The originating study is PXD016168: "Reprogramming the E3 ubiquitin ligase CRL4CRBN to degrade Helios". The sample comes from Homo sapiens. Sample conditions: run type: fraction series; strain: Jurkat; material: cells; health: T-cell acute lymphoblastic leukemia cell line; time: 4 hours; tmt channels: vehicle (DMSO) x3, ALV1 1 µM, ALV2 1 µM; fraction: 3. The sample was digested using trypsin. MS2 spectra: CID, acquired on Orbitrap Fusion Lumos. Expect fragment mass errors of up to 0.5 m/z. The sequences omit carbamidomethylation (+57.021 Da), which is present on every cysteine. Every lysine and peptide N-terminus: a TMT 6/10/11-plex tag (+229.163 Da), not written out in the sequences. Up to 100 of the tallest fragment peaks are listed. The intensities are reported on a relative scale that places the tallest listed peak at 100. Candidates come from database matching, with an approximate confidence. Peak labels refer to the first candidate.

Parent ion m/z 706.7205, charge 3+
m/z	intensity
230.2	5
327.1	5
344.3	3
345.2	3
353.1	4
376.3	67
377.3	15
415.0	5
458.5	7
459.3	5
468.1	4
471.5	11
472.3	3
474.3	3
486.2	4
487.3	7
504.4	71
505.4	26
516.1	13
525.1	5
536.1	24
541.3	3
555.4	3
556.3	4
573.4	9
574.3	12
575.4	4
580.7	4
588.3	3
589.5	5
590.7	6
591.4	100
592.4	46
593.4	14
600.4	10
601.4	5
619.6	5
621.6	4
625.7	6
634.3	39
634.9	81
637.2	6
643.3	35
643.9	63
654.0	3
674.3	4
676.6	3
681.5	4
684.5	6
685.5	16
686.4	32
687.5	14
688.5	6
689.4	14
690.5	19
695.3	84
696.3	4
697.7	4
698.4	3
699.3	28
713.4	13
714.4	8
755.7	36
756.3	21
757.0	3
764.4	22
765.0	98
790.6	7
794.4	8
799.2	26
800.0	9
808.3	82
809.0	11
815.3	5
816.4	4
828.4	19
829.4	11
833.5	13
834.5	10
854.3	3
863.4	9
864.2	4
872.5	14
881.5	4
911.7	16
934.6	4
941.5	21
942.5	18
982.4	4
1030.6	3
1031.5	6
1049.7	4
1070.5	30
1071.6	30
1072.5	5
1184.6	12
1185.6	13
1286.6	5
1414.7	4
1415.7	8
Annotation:
376.3,y1
504.4,y2
591.4,y3
833.5,y5
934.6,y6
589.5,y8²⁺
344.3,b1
600.4,b3
713.4,b4
828.4,b5
941.5,b6
1070.5,b7
536.1,b7²⁺
1184.6,b8
643.3,b9²⁺
1414.7,b10
764.4,b11²⁺
808.3,b12²⁺
487.3,y2-NH3
573.4,y3-H2O
574.3,y3-NH3
1030.6,y7-H2O
1031.5,y7-NH3
634.3,b9-H2O²⁺
755.7,b11-H2O²⁺
377.3,y1 isotope
505.4,y2 isotope
575.4,y3-NH3 isotope
592.4,y3 isotope
601.4,b3 isotope
829.4,b5 isotope
Possible peptides:
1. NQQLDLENTELSQK: 99%
Elemental formula: C84[13C]8H154N22[15N]2O32
Backbone bonds with an ion: 12 of 13
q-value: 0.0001
Protein match: Ninein (NIN, Q8N4C6)
Organism: Homo sapiens
Observed mass: 2117.140 Da
Order not shown by the fragments: none